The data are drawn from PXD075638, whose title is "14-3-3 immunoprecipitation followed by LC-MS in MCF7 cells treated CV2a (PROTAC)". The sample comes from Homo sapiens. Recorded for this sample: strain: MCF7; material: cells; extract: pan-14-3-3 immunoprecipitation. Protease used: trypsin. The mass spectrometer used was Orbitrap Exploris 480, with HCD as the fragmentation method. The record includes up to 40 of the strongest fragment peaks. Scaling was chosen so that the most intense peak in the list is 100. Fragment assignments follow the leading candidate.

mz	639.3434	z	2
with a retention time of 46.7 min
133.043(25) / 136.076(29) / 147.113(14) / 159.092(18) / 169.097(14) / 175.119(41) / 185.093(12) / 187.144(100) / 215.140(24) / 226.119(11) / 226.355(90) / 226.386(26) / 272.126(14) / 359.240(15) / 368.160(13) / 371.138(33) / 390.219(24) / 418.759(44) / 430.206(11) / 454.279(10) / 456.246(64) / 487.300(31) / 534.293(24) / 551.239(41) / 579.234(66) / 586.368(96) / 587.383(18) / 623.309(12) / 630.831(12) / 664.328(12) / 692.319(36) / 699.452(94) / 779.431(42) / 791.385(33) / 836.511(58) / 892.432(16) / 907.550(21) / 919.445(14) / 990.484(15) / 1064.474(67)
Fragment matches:
y1 +R 175.12
y3 +AI 359.24
y4 +Q 487.30
y5 +V 586.37
y6 +I 699.45
y7 +H 836.51
y7++ 418.76
y8 +A 907.55
y8++ 454.28
y9++ +C(cam) 534.29
b3 +(pyro)-QVC(cam) 371.14
b5 +AH 579.23
b6 +I 692.32
b7 +V 791.39
b8 +Q 919.45
b9 +A 990.48
a5 551.24
a6 664.33
p-NH3++ 630.83
Imm-C(cam) 133.04
Candidate: (pyro)-QVC(cam)AHIVQAIR (prob. 99%)
Chemical formula: C55H92N18O15S
Matched intensity: 54%
Backbone bonds with an ion: 9 of 10
Protein match: E3 ubiquitin-protein ligase MYCBP2 (MYCBP2, O75592)
Protein positions: 3968-3978
Protein's organism: Homo sapiens